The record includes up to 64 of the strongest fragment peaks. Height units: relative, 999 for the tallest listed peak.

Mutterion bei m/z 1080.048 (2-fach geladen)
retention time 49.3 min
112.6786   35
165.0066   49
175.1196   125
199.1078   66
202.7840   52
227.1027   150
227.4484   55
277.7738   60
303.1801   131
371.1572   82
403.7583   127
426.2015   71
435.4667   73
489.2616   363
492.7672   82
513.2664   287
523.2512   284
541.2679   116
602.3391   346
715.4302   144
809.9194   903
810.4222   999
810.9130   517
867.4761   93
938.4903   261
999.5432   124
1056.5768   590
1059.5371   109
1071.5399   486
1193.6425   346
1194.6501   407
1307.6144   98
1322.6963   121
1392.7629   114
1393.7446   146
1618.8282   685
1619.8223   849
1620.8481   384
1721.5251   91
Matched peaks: y1+ (175.12) | y2+ (303.18) | y3+ (489.26) | y4+ (602.34) | y5+ (715.43) | y7+ (999.54) | y8+ (1056.58) | y9+ (1193.64) | y13+ (1618.83) | y13++ (809.92) | y16++ (938.49) | b4+ (371.16) | b6+ (541.27) | b13+ (1307.61) | b6-H2O+ (523.25) | a6+ (513.27) | parent-NH3++ (1071.54) | internal PE-CO (199.11) | internal PE (227.10) | internal PEAQ (426.20) | y13++ 13C (810.42) | y9+ 13C (1194.65) | y13+ 13C (1619.82)
Best hit: GPESGLPEAQHGFHLLWQR (0.99)
Molecular formula: C98H143N29O27
Calculated monoisotopic mass: 2158.0708 Da
Bond coverage: 12 of 18
Protein's organism: Homo sapiens
Precursor neutral mass: 2158.081 Da

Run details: This sample is of Homo sapiens origin. Digestion enzyme: trypsin. How were the ions fragmented? By HCD.